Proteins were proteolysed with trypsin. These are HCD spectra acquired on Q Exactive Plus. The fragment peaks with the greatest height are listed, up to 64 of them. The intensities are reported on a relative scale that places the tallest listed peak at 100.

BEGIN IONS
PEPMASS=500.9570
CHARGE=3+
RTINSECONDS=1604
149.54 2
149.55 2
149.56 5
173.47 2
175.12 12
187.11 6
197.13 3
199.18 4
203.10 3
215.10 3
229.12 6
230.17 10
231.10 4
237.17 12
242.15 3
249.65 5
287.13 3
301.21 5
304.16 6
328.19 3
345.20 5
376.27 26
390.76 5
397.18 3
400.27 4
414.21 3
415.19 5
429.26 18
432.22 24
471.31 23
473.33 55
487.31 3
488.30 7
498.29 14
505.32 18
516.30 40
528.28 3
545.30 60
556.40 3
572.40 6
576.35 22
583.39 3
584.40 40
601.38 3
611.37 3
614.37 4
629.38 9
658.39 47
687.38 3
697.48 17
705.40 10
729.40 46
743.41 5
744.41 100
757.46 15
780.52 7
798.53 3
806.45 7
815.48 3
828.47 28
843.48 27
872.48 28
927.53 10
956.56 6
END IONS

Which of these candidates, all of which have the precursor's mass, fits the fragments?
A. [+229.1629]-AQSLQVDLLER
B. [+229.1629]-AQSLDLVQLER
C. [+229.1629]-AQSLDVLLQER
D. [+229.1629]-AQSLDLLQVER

Choice C ([+229.1629]-AQSLDVLLQER). The counts of b and y ions that match are 8 for A, 11 for B, 14 for C and 9 for D.

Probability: 99%
Fragment ions: [(175.12, "y1"), (187.11, "internal DV-CO"), (215.10, "internal DV"), (229.12, "internal LD"), (230.17, "cleaved tag"), (242.15, "internal LQ"), (287.13, "y2-NH3"), (301.21, "b1"), (304.16, "y2"), (328.19, "internal LDV"), (414.21, "y3-H2O"), (415.19, "y3-NH3"), (429.26, "b2"), (432.22, "y3"), (488.30, "a3"), (498.29, "b3-H2O"), (516.30, "b3"), (528.28, "y4-NH3"), (545.30, "y4"), (601.38, "a4"), (611.37, "b4-H2O"), (629.38, "b4"), (658.39, "y5"), (744.41, "b5"), (757.46, "y6"), (815.48, "a6"), (843.48, "b6"), (872.48, "y7"), (956.56, "b7")]
Looks chimeric with: [+229.1629]-VAAILTEAEK[+229.1629]/3 at m/z 501.64, with y1 376.27, b2 400.27, b3 471.31, y2 505.32, y3 576.35, b4 584.40, b5 697.48, y4 705.40, b6 798.53, y5 806.45